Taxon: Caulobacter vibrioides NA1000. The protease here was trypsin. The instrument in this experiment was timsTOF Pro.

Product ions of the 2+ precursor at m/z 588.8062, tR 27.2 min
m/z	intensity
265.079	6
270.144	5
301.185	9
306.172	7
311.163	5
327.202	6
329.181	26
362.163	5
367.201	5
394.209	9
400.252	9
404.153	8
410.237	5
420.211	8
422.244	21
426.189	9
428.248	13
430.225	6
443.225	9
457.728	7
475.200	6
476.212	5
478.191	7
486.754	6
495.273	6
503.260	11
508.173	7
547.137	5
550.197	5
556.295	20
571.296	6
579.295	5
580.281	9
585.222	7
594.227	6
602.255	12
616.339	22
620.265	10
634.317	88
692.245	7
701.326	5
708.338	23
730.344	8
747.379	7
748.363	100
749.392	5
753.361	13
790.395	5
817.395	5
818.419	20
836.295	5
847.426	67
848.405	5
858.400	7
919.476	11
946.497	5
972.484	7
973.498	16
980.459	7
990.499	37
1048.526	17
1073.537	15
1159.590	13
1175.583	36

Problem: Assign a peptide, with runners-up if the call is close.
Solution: {"SVATAMIQAER": 0.95}

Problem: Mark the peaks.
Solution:
990.499	y9
616.339	y5
818.419	y7
919.476	y8
503.260	y4
580.281	precursor-NH3 2+
730.344	y6-NH3
747.379	y6
972.484	y9-H2O
486.754	y9-H2O 2+
430.225	b5
Probably co-isolated: TGGLVNPDFQK, charge 2, m/z 588.31; its peaks: b4 329.181, b5 428.248, y5 634.317, y6 748.363, y7 847.426